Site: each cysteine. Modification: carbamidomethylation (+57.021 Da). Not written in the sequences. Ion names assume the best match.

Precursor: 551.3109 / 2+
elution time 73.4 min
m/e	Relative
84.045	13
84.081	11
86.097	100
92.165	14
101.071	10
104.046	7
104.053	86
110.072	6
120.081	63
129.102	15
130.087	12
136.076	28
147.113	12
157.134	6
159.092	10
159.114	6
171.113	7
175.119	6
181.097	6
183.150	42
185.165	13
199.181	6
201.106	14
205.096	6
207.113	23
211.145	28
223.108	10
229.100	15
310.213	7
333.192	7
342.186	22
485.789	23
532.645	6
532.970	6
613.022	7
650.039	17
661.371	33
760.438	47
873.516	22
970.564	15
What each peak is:
mz,ion
147.113,y1
333.192,y2
661.371,y6
760.438,y7
873.516,y8
970.564,y9
485.789,y9(2+)
229.100,b2
342.186,b3
129.102,y1-18
130.087,y1-17
201.106,a2
171.113,int(GL)
183.150,int(PI-28)
211.145,int(PI)
310.213,int(PIV)
84.081,imm K-17
86.097,imm L/I
104.053,imm M
159.092,imm W
Putative peptide: MPIVGLGTWK
Conf.: 0.70
Other contenders: MPLVGLGTWK [0.25]

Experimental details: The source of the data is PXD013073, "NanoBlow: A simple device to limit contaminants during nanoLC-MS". Origin (species): Mus musculus. Sample details: material: brain tryptic digest; dose: 100 ng peptide injected. Cleaved with trypsin. Which instrument and fragmentation? Q Exactive and HCD.